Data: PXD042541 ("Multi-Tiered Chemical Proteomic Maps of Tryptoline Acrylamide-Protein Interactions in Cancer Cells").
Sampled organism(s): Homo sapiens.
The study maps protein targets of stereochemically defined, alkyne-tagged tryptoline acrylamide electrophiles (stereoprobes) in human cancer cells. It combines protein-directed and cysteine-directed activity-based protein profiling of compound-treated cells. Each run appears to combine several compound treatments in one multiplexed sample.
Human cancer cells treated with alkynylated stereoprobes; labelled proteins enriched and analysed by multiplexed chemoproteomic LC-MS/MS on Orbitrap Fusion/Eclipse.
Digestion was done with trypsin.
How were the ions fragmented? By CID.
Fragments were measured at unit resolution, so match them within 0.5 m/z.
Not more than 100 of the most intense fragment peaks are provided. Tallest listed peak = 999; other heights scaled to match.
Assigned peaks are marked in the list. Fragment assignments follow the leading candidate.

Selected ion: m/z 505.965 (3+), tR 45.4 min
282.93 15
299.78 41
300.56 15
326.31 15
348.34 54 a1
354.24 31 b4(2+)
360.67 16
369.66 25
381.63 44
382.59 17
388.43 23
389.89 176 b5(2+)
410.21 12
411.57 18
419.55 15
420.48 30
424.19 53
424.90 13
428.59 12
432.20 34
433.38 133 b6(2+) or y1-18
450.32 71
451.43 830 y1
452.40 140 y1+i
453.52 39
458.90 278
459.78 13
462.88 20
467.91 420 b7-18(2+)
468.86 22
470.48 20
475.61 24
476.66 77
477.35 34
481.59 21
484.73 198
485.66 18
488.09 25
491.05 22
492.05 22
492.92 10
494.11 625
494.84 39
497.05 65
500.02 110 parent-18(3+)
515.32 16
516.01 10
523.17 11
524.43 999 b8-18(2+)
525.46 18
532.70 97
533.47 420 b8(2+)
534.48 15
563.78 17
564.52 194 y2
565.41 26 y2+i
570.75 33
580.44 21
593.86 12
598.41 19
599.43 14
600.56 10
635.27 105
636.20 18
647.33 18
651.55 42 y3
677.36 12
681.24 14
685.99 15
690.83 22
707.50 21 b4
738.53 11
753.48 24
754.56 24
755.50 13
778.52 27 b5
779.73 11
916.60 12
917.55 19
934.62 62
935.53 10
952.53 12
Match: [+304.2071]-AMEAASSLK[+304.2071]
Reliability: 99%
Next best: none
PTMs: a TMTpro tag on the N-terminus and a TMTpro tag on K9
Monoisotopic mass: 1514.8624 Da
Cleavages seen: 5 of 8
Protein: Histone-lysine N-methyltransferase NSD2 (NSD2, O96028)
Residues: 574-582
Residues the ladder does not order: A1-A4